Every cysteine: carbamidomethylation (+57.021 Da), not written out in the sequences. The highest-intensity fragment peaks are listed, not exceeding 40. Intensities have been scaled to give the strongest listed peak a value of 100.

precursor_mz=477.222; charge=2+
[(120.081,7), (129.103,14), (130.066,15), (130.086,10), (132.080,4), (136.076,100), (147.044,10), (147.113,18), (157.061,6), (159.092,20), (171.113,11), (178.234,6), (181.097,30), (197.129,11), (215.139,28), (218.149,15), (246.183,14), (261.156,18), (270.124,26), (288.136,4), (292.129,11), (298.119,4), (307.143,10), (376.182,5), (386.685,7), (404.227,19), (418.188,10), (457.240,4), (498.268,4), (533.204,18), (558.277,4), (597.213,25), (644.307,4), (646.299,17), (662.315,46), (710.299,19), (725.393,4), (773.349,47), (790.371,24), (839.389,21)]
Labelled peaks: 129.103 y1-H2O, 130.086 y1-NH3, 136.076 Y immonium, 147.113 y1, 159.092 W immonium, 218.149 y2, 292.129 b2, 386.685 y6-H2O²⁺, 404.227 y3, 644.307 y5-H2O, 662.315 y5, 773.349 y6-NH3, 790.371 y6
Interpretation: YQEEWAK
Conf.: very high
PTMs: none; Chemical formula: C44H60N10O14; Theoretical neutral mass: 952.4290 Da; Precursor neutral mass: 952.429 Da; Order not fixed by the main ion series: none

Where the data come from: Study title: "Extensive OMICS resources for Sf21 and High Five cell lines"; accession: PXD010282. The study covers Spodoptera frugiperda and Trichoplusia ni. Experimental condition: strain: High Five; material: cells; extract: tryptic peptides, high pH reversed-phase prefractionated; method: MaxQuant Andromeda peak list, HCD FTMS. The peptides result from digestion with trypsin. Multiply charged fragments may be listed at their singly charged m/z, since the data were charge-deconvoluted.